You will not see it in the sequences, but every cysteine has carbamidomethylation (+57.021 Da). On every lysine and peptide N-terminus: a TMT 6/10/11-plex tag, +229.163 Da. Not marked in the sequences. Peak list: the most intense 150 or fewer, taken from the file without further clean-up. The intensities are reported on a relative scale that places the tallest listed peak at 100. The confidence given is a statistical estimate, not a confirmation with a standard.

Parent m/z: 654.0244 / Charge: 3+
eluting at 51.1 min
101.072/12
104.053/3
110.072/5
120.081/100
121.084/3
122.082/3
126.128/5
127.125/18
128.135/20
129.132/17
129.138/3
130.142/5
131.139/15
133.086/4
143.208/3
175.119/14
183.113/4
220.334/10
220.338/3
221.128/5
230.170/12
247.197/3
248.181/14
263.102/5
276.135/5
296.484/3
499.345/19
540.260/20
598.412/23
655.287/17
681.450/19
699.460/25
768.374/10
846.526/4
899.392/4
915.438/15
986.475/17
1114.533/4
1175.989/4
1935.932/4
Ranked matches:
  LGVVTFQAFIDFMSR - 99%
Modifications: only the fixed ones | Theoretical neutral mass: 1959.0491 Da | Precursor error: +1.2 ppm | Bond coverage: 9 of 14 | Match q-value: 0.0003 | From protein: Alpha-actinin-1 (ACTN1, P12814) | Protein positions: 804-818 | Organism: Homo sapiens | Neutral mass: 1959.051 Da | Order not shown by the fragments: L1-V3, I10-D11, F12-S14
Labelled peaks: immonium Q 101.072, immonium M 104.053, immonium F 120.081, immonium F+i 121.084, reporter ion 126.128, reporter ion 127.125, reporter ion 128.135, reporter ion 129.132, reporter ion 129.138, reporter ion 130.142, reporter ion 131.139, y(1) 175.119, cleaved tag 230.170, internal DF 263.102, internal FQ 276.135, b(3) 499.345, y(4) 540.260, b(4) 598.412, b(5)-H2O 681.450, b(5) 699.460, y(6) 768.374, b(6) 846.526, y(7) 915.438, y(8) 986.475, y(9) 1114.533

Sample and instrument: Species: Homo sapiens. Digestion was done with trypsin. Peptide fragmentation: HCD.